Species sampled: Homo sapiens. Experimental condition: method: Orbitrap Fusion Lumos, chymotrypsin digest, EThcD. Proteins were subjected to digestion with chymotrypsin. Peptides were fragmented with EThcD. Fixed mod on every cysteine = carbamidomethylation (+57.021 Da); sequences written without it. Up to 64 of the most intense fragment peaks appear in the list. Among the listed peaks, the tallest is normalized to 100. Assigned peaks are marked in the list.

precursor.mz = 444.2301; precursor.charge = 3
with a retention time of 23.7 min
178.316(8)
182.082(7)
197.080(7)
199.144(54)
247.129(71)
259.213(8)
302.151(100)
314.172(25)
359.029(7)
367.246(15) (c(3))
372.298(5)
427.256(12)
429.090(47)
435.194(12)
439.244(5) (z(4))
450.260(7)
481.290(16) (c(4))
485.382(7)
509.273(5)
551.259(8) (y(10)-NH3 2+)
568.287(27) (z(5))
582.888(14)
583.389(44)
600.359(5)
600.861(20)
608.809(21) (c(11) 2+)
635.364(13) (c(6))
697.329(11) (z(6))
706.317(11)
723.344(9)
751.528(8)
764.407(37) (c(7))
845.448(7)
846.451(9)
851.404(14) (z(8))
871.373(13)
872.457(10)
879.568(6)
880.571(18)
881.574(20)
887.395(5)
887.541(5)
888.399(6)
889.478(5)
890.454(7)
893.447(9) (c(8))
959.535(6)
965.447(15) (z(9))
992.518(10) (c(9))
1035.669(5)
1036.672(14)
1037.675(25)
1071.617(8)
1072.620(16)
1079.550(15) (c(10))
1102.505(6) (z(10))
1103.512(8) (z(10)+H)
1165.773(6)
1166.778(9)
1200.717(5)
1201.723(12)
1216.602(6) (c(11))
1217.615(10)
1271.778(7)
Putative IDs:
#1 VLHNGPEEVSHL - 99%
PTMs: none; Molecular formula: C58H91N17O19; Monoisotopic mass: 1329.6677 Da; Share of listed intensity explained: 25%; Cleavages seen: 9 of 11; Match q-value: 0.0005; Protein's organism: Homo sapiens; Neutral mass: 1329.668 Da